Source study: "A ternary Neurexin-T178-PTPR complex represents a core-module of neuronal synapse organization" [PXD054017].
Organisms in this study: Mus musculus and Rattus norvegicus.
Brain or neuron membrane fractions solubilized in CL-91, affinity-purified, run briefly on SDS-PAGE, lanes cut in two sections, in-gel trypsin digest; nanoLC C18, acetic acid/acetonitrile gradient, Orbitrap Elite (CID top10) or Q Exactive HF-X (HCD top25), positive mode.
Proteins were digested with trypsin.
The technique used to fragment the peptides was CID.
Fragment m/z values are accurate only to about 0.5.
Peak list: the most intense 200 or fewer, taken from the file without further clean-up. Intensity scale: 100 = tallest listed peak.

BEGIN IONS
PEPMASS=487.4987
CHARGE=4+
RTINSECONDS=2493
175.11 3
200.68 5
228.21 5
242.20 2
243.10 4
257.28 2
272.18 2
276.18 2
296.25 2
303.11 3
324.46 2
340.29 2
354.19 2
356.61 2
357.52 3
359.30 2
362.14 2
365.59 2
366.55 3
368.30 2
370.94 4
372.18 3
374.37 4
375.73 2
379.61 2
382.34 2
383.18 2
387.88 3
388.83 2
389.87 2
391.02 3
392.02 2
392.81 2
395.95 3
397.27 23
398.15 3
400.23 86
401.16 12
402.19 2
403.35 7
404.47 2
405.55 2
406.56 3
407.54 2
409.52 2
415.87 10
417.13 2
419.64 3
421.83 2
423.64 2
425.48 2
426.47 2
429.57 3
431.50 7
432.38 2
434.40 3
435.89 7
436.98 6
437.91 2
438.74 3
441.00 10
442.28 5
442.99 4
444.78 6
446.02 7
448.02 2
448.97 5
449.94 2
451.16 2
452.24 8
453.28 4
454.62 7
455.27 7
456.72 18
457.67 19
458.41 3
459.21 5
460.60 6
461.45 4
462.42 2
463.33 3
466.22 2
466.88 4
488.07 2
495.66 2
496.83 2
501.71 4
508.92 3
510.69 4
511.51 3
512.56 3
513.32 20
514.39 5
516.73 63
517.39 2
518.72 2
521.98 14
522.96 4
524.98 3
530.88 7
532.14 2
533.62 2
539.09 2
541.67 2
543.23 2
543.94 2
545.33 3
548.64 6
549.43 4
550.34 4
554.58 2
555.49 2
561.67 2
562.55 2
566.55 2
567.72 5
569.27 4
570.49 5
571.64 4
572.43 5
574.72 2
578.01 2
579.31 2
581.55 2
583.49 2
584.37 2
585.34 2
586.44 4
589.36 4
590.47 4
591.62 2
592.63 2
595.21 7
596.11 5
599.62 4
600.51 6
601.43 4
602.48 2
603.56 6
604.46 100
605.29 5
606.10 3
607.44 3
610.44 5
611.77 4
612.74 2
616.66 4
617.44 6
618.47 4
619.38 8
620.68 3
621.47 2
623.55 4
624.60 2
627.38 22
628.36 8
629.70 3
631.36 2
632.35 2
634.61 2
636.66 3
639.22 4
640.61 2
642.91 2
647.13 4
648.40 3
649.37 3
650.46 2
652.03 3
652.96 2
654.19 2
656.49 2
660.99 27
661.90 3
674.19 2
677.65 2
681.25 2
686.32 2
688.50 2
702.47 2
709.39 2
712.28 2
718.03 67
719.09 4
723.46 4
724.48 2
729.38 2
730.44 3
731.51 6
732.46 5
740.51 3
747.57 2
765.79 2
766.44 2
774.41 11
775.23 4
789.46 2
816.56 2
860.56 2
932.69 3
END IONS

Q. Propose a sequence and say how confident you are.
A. NKNDFKPDTM[Oxidation]INLPQR, probability 99%

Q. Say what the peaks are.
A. 175.11 -> y1; 400.23 -> y3; 401.16 -> y3 13C; 441.00 -> b11^3; 513.32 -> y4; 514.39 -> y4 13C; 516.73 -> b13^3; 521.98 -> b9-H2O^2; 604.46 -> b10^2; 619.38 -> b5; 627.38 -> y5; 628.36 -> y5 13C; 660.99 -> b11^2; 718.03 -> b12^2; 774.41 -> b13^2